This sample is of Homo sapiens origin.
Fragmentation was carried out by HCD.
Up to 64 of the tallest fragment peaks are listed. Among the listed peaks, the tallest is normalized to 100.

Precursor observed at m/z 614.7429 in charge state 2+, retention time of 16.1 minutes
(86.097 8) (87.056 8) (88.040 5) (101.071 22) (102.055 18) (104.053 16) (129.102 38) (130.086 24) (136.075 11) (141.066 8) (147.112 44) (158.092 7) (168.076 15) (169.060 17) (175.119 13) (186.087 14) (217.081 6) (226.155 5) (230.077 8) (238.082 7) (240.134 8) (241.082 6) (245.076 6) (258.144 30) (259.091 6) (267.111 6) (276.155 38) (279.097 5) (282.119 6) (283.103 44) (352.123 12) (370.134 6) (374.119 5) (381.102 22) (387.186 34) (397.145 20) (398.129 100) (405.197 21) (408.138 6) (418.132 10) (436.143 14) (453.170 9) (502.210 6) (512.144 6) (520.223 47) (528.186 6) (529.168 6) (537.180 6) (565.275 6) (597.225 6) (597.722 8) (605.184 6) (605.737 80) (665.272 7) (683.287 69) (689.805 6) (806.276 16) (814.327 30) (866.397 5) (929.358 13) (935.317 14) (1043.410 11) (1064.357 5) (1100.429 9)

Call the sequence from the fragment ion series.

For the precursor at m/z 614.7429 in charge state 2+, the neutral mass is 1227.471 Da.

For the y series, read from the C-terminus and start from water plus a proton (19.018):
y1 147.112: +128.094 = K
y2 276.155: +129.043 = E
y3 405.197: +129.042 = E
y4 520.223: +115.026 = D
y5 683.287: +163.064 = Y
y6 814.327: +131.040 = M
y7 929.358: +115.031 = D
y9 1100.429: +171.071 = possibly G + N
Remaining mass between the last y ion and MH+: 128.05 = Q

Partial sequence: Q[171.071]DMYDEEK.

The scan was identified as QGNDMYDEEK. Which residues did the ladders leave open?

171.071 = GN (calculated 171.064)
The whole peptide comes to 1227.471 Da, against 1227.471 measured.

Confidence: secure, 99%
Annotated peaks: 398.129 b4-NH3 | 605.737 prec-H2O++ | 683.287 y5 | 520.223 y4 | 147.112 y1 | 283.103 b3-NH3 | 129.102 y1-H2O | 276.155 y2 | 387.186 y3-H2O | 814.327 y6 | 258.144 y2-H2O | 130.086 y1-NH3 | 101.071 a1 | 405.197 y3 | 397.145 b4-H2O | 102.055 imm(E) | 169.060 b2-NH3 | 806.276 b7-H2O | 104.053 imm(M) | 168.076 b2-H2O | 186.087 b2 | 935.317 b8-H2O | 929.358 y7 | 136.075 imm(Y) | 1100.429 y9 | 230.077 internal ND | 87.056 imm(N) | 665.272 y5-H2O | 158.092 a2 | 502.210 y4-H2O | 282.119 b3-H2O | 537.180 internal YDEE | 241.082 internal EE-H2O | 529.168 b5-NH3 | 528.186 b5-H2O | 259.091 internal EE | 217.081 internal DE-CO | 408.138 internal YDE | 245.076 internal DE | 88.040 imm(D) | 1064.357 b9-H2O | 279.097 internal YD | 374.119 internal DEE